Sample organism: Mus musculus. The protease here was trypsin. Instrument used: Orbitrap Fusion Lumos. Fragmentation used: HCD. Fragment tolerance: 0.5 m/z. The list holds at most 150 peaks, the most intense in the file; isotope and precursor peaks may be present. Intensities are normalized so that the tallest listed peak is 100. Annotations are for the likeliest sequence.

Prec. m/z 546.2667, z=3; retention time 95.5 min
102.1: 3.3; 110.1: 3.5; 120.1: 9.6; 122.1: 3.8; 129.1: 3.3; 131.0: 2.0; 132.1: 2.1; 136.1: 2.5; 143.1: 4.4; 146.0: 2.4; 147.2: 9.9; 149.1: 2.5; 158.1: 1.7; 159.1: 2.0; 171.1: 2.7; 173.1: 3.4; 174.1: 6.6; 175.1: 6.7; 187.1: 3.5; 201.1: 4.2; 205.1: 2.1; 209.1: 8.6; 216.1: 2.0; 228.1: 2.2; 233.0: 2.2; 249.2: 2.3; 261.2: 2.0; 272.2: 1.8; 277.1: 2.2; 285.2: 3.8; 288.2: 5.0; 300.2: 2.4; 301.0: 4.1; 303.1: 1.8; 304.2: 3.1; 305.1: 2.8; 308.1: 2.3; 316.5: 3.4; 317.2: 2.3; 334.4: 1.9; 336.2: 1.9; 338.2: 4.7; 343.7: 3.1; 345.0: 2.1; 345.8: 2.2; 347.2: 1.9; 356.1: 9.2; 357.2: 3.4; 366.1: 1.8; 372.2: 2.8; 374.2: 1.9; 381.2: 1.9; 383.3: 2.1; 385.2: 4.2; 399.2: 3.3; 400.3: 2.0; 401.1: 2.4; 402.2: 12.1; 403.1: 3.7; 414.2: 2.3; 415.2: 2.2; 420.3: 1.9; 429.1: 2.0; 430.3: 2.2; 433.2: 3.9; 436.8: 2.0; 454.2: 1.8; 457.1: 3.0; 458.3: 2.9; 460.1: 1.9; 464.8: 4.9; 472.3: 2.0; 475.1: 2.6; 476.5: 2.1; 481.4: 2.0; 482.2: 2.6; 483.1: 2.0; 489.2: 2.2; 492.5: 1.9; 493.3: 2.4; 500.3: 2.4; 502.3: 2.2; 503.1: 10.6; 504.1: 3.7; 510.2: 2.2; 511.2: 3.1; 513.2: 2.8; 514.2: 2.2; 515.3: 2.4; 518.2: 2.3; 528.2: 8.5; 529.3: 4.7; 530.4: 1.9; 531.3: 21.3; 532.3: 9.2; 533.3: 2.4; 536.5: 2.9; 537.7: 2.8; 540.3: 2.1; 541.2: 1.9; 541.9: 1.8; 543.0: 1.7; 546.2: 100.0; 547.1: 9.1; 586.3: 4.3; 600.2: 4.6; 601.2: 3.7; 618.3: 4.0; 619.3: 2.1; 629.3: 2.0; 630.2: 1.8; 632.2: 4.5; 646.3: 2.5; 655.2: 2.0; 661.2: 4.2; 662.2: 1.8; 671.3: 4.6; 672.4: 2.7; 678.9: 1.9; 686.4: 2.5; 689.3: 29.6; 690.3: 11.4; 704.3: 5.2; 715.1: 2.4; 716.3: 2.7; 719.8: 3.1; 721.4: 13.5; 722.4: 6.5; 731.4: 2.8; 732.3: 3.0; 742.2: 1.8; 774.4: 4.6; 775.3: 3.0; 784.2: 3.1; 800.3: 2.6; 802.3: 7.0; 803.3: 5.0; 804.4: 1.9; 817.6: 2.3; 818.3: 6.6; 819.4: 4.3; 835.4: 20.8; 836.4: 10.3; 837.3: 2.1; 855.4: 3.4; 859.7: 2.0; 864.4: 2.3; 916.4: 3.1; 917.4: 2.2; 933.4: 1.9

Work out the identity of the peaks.
ion	m/z
F immonium	120.1
y1-NH3	158.1
y1	175.1
b2	209.1
y2	288.2
b3	356.1
y3-NH3	385.2
y3	402.2
y3+i	403.1
b4 or y8²⁺	503.1
y4	531.3
y4+i	532.3
b10²⁺	618.3
b5	632.2
b6-H2O	671.3
b6-H2O+i	672.4
b6	689.3
b6+i	690.3
y5-NH3	704.3
y11²⁺	715.1
y5	721.4
y5+i	722.4
b7	802.3
y6	835.4
y6+i	836.4
b8	916.4
b8+i	917.4

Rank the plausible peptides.
  HAFFEGLNW[Trp->Kynurenin]ENIR, high, 90%